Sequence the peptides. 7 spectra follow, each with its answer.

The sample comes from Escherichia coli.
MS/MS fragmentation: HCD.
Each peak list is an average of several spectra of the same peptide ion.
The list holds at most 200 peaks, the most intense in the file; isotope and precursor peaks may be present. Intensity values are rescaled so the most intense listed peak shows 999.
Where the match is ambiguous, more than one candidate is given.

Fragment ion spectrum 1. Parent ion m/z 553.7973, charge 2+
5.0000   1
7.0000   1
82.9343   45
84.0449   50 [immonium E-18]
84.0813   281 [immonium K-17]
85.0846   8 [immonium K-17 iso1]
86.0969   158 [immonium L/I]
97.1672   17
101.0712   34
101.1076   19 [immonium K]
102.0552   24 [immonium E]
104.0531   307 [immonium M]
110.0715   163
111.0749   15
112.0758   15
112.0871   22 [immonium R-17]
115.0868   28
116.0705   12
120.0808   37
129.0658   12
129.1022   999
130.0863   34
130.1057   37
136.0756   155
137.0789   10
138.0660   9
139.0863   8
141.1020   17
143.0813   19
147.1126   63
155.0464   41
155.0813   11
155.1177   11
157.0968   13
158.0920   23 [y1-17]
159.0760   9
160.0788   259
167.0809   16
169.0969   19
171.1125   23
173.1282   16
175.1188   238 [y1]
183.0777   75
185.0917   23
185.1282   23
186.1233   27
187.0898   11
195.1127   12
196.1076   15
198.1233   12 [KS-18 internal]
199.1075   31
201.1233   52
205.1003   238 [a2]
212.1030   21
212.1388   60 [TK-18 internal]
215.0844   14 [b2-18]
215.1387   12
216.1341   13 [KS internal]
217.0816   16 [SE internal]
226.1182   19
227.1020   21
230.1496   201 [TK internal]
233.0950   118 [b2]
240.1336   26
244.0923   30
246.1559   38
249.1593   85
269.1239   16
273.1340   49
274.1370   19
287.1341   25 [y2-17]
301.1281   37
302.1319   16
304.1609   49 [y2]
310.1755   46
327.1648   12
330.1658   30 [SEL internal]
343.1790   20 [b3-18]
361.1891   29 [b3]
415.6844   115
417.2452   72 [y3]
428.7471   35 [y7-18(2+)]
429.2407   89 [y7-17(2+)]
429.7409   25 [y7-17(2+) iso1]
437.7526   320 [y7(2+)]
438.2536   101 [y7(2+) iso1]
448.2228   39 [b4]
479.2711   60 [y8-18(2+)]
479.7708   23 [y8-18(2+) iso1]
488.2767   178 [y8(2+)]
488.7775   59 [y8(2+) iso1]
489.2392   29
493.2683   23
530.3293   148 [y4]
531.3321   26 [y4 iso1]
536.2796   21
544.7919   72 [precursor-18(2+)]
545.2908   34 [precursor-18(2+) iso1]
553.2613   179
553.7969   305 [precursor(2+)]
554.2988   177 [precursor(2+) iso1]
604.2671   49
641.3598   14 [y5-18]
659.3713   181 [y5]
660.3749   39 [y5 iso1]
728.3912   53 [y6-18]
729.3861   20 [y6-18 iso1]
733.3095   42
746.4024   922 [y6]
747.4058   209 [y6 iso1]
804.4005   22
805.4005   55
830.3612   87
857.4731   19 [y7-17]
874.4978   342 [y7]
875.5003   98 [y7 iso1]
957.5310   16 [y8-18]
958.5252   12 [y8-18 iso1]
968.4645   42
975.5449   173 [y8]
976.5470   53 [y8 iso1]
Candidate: MTKSELIER
ID confidence: almost certain
Other contenders: none
Bond coverage: 8 of 8
Order not shown by the fragments: none

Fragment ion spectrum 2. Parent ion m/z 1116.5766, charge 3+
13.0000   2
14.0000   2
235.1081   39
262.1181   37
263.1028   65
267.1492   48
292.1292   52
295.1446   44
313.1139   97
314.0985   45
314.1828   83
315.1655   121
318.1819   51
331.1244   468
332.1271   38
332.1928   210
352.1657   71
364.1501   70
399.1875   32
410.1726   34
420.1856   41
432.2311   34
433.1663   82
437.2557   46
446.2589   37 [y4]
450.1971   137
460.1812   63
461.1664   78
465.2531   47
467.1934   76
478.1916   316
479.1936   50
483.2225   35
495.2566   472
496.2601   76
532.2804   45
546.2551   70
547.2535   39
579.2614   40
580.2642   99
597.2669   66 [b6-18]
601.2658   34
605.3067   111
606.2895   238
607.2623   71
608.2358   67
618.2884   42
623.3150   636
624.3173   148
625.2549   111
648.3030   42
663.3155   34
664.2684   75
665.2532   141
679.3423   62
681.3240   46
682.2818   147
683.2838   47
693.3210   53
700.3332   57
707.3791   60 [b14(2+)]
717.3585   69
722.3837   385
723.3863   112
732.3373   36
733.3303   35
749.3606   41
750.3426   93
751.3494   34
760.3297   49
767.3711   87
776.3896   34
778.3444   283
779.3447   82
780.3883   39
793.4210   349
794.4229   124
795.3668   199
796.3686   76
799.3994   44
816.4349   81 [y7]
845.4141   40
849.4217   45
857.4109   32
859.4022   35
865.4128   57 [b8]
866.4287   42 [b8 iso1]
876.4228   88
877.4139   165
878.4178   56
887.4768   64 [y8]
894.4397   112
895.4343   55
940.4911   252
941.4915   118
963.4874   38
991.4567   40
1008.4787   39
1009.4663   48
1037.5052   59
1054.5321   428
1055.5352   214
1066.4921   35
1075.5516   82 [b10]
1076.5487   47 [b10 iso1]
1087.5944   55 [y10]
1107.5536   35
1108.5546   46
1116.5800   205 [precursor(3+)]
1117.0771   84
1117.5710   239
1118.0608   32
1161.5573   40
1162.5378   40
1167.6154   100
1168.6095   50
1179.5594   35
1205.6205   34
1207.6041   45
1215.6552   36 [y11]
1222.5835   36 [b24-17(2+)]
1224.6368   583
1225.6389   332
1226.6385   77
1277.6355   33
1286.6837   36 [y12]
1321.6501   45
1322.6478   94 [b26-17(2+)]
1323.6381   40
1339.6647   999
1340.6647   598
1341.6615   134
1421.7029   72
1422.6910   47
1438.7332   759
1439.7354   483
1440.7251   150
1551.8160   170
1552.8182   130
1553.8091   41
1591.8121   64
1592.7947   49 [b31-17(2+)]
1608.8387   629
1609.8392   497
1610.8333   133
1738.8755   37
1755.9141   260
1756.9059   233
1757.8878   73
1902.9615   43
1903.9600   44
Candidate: N(deam)GQVQSHLPLPIAGLMSTDTAQSLAEQIDALK
ID confidence: highly likely
Other contenders: none
Bond coverage: 9 of 31
Order not shown by the fragments: N1-L8, P9-L10, P11-G14, L15-T20, S23-L24, E26-I28, D29-K32

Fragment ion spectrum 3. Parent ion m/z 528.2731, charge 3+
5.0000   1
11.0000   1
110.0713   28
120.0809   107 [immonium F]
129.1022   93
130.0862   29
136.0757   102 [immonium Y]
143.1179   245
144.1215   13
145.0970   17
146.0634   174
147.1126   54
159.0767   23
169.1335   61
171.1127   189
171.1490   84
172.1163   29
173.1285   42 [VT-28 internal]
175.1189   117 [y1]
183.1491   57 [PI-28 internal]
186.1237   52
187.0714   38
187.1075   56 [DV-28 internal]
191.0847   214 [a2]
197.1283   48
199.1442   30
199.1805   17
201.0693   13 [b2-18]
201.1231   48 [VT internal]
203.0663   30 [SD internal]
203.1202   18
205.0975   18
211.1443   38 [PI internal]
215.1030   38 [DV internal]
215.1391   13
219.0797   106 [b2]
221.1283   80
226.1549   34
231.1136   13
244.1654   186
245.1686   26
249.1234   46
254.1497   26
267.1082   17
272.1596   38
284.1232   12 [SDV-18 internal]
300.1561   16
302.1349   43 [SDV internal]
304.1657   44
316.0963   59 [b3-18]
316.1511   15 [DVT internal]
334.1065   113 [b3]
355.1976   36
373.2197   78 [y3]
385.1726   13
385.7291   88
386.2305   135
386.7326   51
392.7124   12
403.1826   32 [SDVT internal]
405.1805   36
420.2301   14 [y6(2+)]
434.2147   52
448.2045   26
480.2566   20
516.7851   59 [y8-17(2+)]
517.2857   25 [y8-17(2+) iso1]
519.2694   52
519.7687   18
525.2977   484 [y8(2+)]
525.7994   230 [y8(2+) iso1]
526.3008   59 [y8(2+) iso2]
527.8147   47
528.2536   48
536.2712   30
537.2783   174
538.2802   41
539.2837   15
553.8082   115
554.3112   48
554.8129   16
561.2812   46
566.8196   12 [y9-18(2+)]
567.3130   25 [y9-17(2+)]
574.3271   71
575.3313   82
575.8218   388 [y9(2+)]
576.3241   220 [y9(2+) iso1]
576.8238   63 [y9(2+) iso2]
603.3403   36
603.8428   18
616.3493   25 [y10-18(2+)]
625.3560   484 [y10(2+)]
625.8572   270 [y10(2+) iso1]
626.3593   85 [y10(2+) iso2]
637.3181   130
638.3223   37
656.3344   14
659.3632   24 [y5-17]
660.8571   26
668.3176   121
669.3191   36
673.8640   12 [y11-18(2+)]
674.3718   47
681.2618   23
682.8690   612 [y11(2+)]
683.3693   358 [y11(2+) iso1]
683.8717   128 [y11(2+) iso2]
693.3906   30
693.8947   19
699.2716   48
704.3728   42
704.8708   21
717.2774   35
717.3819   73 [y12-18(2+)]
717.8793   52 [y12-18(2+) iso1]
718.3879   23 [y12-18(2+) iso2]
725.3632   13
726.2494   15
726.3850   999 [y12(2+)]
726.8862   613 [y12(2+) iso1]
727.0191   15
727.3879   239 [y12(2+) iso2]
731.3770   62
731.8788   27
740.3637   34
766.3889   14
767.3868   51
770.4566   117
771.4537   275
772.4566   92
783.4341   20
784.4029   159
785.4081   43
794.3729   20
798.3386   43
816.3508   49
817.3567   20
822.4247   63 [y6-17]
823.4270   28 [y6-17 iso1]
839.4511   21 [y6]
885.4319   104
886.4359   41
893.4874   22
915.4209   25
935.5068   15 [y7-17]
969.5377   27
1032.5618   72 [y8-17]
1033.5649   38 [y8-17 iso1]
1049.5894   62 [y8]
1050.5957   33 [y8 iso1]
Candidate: MSDVTPIYFRPTR
ID confidence: almost certain
Other contenders: none
Bond coverage: 8 of 12
Order not shown by the fragments: P6-I7, Y8-R10, P11-T12

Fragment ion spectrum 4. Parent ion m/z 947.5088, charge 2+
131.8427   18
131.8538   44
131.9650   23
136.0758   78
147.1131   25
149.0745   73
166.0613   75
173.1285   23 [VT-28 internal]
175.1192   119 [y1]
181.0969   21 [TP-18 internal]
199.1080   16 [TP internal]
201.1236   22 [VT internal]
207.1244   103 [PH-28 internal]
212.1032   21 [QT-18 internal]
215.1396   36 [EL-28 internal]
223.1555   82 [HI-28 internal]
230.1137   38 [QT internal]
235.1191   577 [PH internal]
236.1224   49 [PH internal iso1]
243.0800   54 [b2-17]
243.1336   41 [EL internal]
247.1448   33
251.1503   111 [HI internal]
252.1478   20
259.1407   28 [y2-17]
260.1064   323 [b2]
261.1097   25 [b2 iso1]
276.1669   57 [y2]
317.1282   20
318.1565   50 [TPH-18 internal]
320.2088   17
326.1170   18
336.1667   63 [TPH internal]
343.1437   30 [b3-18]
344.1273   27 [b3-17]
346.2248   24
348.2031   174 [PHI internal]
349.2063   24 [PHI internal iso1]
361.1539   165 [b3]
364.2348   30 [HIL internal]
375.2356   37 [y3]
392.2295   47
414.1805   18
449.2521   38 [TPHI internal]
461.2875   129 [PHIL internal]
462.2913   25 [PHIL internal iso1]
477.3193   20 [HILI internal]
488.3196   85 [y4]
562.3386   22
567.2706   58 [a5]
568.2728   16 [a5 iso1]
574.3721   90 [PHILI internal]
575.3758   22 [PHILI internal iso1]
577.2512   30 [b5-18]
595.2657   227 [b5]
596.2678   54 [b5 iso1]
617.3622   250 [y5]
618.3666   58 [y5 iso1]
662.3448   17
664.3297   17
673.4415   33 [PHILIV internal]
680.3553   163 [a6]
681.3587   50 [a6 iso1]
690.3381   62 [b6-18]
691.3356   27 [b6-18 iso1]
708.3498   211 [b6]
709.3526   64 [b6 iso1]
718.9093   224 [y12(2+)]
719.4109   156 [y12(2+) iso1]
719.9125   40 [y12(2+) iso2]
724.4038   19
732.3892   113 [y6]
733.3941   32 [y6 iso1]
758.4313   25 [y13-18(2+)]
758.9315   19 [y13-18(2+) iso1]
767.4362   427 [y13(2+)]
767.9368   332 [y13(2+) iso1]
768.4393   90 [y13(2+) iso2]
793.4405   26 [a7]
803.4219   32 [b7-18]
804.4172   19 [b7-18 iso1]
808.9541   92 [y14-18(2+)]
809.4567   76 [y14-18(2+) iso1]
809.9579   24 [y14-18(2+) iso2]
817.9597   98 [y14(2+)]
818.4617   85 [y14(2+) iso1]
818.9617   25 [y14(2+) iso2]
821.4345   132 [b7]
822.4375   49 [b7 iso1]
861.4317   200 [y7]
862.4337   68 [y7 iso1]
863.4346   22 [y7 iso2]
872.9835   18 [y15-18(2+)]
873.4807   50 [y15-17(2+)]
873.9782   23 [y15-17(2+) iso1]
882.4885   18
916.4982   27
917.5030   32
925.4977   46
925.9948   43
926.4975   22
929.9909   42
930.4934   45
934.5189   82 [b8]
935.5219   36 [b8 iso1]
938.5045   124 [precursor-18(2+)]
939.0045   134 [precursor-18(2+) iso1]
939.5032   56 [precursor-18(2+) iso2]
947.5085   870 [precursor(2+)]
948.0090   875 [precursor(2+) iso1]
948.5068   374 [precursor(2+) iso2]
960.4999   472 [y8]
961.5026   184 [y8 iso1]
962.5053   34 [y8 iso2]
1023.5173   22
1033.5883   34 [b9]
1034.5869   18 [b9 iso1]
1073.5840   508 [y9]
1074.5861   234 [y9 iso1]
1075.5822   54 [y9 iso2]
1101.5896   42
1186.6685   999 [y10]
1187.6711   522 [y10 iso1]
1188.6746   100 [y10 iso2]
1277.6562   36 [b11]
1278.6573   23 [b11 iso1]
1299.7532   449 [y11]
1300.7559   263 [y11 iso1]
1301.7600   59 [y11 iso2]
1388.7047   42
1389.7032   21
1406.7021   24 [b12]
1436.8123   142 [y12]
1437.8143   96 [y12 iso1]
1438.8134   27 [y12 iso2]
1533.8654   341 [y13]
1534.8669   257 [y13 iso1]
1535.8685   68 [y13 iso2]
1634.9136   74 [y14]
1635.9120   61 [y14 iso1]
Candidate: MQTPHILIVEDELVTR
ID confidence: almost certain
Other contenders: none
Bond coverage: 14 of 15
Order not shown by the fragments: M1-Q2

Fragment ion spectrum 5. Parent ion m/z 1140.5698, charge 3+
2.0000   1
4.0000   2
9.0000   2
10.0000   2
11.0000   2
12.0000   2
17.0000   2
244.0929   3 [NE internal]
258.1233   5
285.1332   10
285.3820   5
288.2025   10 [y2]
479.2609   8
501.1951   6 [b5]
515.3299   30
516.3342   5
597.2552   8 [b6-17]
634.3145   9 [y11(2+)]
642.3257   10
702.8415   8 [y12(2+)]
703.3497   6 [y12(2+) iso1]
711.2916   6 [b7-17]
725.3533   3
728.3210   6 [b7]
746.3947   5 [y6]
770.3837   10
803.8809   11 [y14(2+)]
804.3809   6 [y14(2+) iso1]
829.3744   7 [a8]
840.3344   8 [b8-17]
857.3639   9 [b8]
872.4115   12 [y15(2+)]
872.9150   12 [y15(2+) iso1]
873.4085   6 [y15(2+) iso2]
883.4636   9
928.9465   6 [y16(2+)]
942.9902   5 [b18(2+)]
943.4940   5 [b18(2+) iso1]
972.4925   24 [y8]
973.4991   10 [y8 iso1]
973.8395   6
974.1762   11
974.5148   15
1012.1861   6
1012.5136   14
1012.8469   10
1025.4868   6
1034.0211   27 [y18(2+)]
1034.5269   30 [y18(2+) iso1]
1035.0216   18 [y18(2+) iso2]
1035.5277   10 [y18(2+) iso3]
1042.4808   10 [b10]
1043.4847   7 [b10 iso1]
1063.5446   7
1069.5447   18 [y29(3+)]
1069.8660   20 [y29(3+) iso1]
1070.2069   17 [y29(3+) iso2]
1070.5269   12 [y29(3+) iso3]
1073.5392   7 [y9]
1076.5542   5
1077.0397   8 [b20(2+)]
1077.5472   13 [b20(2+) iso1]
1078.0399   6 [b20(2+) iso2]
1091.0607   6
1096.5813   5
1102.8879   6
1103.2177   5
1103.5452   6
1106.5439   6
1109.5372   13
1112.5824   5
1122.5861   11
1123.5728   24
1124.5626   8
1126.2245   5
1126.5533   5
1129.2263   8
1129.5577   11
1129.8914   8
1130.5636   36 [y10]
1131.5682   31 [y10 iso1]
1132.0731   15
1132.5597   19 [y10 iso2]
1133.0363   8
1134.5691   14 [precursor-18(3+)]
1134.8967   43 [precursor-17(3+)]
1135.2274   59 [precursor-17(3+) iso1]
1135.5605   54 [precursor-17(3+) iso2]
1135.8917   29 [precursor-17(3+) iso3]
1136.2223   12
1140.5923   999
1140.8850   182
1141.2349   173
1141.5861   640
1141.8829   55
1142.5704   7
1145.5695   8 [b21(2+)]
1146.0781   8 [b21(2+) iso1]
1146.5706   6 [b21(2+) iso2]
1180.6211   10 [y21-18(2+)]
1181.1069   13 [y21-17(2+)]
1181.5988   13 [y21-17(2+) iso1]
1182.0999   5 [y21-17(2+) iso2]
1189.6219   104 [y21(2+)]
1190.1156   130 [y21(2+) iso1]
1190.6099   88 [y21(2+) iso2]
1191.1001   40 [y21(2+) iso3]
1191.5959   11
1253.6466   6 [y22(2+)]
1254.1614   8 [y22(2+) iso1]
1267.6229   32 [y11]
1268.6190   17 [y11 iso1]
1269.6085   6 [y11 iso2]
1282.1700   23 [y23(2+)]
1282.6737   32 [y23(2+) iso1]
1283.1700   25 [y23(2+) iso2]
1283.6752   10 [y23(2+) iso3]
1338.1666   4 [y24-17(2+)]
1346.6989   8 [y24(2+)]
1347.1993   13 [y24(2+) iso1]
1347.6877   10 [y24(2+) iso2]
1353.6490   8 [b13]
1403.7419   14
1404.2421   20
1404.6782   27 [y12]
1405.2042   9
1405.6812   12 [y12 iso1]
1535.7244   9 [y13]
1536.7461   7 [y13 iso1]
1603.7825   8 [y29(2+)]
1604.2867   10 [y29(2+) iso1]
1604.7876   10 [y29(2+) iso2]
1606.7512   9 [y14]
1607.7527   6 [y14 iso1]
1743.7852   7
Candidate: NVGDDLNEGKPTLPLLHAMHHGTPEQAQMIR
ID confidence: almost certain
Other contenders: none
Bond coverage: 18 of 30
Order not shown by the fragments: N1-V2, G3-D5, L6-N7, P11-L13, P14-L15, P24-E25, Q26-M29, I30-R31

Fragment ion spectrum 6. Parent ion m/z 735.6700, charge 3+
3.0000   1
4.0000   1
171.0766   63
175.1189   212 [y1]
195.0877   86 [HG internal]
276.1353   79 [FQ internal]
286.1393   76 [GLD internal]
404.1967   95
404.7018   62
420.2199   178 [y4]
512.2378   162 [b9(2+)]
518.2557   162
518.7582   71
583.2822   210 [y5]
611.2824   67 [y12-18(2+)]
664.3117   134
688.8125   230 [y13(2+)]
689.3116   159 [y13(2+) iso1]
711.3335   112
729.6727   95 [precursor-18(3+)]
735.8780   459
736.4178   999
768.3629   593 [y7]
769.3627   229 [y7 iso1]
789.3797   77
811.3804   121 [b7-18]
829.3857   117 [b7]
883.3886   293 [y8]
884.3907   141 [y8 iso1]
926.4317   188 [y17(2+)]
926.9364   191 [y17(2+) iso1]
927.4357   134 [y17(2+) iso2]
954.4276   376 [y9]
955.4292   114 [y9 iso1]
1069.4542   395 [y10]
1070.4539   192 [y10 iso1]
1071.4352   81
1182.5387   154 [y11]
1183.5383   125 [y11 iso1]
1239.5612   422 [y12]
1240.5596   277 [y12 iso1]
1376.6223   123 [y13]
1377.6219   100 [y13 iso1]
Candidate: N(deam)THFQTVHGLDADGQYSSAR
ID confidence: almost certain
Other contenders: none
Bond coverage: 11 of 19
Order not shown by the fragments: N1-H3, F4-V7, G14-Q15, S17-A19

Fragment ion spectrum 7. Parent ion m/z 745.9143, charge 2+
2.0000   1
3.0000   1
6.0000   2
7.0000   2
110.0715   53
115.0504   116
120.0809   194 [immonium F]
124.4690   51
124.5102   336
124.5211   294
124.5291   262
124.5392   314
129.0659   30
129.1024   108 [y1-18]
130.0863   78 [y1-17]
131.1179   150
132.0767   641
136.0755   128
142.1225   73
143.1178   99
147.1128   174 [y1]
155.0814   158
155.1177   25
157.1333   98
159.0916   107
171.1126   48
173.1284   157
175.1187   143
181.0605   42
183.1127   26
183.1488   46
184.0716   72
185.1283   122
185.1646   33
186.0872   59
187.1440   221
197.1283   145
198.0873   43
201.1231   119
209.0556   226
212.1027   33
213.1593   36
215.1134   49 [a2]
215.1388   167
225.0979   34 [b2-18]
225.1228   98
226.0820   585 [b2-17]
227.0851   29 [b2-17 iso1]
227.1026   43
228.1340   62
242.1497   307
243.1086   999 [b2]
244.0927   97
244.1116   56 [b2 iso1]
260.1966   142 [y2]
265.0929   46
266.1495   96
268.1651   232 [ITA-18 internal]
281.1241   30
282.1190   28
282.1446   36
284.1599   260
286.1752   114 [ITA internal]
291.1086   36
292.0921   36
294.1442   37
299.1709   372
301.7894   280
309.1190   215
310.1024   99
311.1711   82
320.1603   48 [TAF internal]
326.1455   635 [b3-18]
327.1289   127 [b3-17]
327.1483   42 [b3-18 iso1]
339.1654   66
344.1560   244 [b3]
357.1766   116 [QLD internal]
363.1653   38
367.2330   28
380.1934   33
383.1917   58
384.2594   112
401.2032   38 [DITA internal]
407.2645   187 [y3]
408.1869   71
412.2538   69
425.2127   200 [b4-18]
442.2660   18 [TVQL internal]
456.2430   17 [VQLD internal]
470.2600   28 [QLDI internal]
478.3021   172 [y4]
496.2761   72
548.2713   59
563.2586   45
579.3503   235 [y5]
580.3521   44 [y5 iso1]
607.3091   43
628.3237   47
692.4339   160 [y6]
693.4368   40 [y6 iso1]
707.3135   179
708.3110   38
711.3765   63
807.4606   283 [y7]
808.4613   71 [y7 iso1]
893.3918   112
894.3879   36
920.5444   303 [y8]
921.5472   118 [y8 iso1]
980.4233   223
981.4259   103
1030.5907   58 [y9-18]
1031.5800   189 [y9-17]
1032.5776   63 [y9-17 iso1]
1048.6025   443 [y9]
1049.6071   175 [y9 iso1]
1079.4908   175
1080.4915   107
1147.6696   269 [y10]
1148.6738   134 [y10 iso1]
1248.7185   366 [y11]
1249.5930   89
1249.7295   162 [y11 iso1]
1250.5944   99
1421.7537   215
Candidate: NQTVQLDITAFLK
ID confidence: almost certain
Other contenders: none
Bond coverage: 11 of 12
Order not shown by the fragments: N1-Q2